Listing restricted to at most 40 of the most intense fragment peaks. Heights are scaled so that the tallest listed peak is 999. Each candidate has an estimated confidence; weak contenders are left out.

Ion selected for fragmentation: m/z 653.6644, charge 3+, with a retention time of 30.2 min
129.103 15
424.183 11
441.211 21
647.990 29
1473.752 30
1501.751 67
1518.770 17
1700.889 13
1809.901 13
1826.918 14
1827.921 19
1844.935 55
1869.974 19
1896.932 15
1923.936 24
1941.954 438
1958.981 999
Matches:
- (ac)-SETSRTAFGGRRAVPPNN	tentative
Fragment annotation: [(441.211, "y4"), (1700.889, "y16"), (1518.770, "b14"), (1826.918, "b17"), (424.183, "y4-17"), (1501.751, "b14-17"), (1809.901, "b17-17"), (647.990, "p-17^3+"), (1958.981, "p"), (1827.921, "b17 isotope")]

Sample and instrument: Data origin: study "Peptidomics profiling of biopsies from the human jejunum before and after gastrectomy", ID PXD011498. The origin of the sample is Homo sapiens. The sample: material: jejunum biopsy tissue; extract: peptides, guanidine HCl homogenate, acetonitrile precipitation, HLB solid phase extraction, reduced and alkylated. Protease: none. The instrument was Q Exactive.